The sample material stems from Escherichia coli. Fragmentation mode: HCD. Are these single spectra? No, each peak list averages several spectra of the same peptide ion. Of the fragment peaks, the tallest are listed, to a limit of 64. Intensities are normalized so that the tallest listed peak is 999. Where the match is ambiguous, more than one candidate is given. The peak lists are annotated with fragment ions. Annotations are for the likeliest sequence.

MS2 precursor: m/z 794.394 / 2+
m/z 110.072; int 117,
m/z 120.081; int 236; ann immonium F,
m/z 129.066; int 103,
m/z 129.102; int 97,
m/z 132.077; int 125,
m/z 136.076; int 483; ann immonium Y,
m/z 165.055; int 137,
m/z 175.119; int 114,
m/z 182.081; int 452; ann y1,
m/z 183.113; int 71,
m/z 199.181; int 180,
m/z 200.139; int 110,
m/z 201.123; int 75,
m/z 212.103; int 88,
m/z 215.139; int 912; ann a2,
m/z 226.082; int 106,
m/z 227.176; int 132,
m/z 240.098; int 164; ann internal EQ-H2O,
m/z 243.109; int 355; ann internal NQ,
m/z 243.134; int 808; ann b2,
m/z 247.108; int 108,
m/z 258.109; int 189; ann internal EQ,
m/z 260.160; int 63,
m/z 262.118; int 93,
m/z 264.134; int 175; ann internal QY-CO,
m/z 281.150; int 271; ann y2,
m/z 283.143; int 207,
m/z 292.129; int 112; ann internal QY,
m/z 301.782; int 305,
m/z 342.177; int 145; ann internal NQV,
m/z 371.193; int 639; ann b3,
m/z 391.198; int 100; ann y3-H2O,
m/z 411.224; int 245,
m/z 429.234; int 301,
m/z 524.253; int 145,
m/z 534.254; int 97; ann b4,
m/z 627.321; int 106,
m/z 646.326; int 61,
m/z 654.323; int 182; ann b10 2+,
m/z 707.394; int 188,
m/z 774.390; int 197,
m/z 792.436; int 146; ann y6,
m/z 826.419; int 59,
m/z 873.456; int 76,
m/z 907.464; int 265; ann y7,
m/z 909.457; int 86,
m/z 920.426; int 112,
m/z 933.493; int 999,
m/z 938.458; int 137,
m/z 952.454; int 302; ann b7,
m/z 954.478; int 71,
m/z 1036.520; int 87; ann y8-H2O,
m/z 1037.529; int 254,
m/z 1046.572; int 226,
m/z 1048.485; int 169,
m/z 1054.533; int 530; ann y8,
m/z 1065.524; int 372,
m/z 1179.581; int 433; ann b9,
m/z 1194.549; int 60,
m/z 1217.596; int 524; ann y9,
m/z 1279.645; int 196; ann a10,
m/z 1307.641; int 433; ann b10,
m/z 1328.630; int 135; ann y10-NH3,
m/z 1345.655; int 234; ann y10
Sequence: LEQYFDRINQVY (confidence 0.99)
Mods: none
Calculated mass: 1586.7729 Da
Bond coverage: 9 of 11
Source protein: Ribosome hibernation promoting factor (hpf, P0AFX0)
Position in protein: 27-38
Residues whose order the peaks leave open: L1-E2, I8-N9